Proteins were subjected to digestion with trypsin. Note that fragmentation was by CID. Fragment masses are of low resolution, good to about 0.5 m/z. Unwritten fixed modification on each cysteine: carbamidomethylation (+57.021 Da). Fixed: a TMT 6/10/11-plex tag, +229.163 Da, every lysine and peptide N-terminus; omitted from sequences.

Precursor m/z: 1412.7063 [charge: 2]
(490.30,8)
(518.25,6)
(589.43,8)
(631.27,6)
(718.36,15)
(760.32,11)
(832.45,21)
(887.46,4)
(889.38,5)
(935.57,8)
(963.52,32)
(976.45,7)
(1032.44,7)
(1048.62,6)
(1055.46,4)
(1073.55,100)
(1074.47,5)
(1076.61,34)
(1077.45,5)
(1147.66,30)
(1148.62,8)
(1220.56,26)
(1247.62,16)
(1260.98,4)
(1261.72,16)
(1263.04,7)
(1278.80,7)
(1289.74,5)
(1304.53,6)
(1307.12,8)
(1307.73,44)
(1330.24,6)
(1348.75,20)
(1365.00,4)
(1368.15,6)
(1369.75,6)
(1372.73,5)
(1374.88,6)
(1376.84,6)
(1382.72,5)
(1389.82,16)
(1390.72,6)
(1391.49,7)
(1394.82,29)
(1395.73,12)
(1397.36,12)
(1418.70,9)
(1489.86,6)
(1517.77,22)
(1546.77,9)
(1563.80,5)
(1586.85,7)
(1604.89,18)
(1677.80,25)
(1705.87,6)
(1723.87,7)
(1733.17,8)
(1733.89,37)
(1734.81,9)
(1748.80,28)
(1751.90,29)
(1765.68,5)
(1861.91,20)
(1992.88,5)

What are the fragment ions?
490.30: b2 | 518.25: y4 | 589.43: b3 | 631.27: y5 | 718.36: b4 or y12++ | 760.32: y6 | 832.45: b5 | 889.38: y7 | 935.57: a6 | 963.52: b6 | 976.45: y8 | 1048.62: a7 | 1055.46: y9-H2O | 1073.55: y9 | 1074.47: y9 isotope | 1076.61: b7 | 1077.45: b7 isotope | 1147.66: b8 | 1148.62: b8 isotope | 1220.56: y10 | 1261.72: b9 | 1289.74: y11-H2O | 1307.73: y11 | 1372.73: b10-NH3 | 1389.82: b10 | 1390.72: b10 isotope | 1418.70: y12-NH3 | 1489.86: a11 | 1517.77: b11 | 1546.77: y13-NH3 | 1563.80: y13 | 1586.85: b12-H2O | 1604.89: b12 | 1677.80: y14 | 1723.87: a13 | 1733.89: b13-H2O | 1734.81: b13-H2O isotope | 1748.80: y15 | 1751.90: b13 | 1861.91: y16 | 1992.88: y17

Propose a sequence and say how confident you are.
FLVENMLANQQSFPSEEIDLDR
Certainty: 99%